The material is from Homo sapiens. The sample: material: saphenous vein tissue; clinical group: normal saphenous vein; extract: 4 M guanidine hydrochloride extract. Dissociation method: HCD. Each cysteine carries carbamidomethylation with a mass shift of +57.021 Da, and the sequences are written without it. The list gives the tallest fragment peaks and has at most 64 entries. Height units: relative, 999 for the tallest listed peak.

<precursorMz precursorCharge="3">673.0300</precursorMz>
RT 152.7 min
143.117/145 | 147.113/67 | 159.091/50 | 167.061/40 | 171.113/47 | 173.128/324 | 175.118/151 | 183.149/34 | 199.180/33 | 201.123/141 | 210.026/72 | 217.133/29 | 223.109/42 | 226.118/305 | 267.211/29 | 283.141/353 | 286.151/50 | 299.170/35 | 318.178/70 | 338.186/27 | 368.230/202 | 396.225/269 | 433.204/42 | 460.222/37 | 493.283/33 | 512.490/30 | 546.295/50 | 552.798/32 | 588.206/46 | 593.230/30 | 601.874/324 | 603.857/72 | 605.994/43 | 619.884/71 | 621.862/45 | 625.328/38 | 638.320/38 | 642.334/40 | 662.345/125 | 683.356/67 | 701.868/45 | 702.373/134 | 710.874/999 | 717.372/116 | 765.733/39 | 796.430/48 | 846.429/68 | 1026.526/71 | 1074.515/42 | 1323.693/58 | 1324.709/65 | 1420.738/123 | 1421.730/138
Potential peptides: {"SIPQGLPPSLTELHLDGNK picked at isotope +1": "90%"}
Modifications: none
Monoisotopic mass: 2015.0688 Da
Cleavages seen: 10 of 18
Protein: Decorin (DCN, P07585)
Order taken from the database: S1-I2, P3-L6, P8-L10, T11-E12, G17-N18
Peak assignments:
- internal GL-CO, 143.117
- y1, 147.113
- internal GL, 171.113
- a2, 173.128
- b2, 201.123
- internal PQ, 226.118
- internal PQG, 283.141
- internal QGL, 299.170
- y3, 318.178
- internal IPQG, 396.225
- y4, 433.204
- y5, 546.295
- y17+++, 605.994
- y12++, 662.345
- y6, 683.356
- y13-H2O++, 701.868
- y13-NH3++, 702.373
- y13++, 710.874
- y7, 796.430
- y9, 1026.526
- y12, 1323.693
- y13, 1420.738
- y13 isotope, 1421.730